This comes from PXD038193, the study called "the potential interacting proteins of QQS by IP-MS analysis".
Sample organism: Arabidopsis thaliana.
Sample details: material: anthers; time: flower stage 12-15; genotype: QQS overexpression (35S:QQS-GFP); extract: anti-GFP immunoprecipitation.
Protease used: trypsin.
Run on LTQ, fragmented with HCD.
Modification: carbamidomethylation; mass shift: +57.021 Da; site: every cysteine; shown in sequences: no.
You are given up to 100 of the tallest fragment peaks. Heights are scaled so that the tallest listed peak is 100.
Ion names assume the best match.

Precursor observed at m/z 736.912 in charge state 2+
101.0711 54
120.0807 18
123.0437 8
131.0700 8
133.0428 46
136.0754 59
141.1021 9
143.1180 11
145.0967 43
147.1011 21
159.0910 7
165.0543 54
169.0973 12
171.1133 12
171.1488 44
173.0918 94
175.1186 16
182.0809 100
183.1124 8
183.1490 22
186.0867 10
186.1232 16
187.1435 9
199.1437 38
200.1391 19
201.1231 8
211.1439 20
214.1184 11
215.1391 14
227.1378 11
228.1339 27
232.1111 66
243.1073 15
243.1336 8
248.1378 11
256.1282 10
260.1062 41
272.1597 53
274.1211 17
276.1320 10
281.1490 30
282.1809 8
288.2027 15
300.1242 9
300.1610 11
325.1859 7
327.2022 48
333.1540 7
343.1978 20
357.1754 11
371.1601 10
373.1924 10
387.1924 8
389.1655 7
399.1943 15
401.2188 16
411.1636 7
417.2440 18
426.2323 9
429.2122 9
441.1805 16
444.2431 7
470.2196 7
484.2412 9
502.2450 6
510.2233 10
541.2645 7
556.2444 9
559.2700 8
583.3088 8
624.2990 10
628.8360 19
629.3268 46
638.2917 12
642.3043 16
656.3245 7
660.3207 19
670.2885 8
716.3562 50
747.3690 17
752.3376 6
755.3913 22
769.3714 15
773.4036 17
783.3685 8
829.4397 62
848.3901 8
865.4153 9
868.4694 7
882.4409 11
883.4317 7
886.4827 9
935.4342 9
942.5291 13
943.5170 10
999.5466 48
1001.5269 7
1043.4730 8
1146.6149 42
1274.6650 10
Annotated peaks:
* 829.4397 = y7+
* 101.0711 = imm(Q)
* 716.3562 = y6+
* 999.5466 = y9+
* 327.2022 = b3+
* 629.3268 = y5+
* 171.1488 = a2+
* 1146.6149 = y10+
* 199.1437 = b2+
* 628.8360 = y11-H2O++
* 120.0807 = imm(F)
* 417.2440 = y3+
* 175.1186 = y1+
* 288.2027 = y2+
* 942.5291 = y8+
* 1274.6650 = y11+
* 333.1540 = internal-QFG
Top hit: VVQFGILSPDEIR
ID confidence: 0.99
Alternatives: none found
Chemical formula: C67H109N17O20
Bonds covered: 10 of 12
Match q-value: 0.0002
Observed mass: 1471.809 Da
Residues whose order the peaks leave open: P9-D10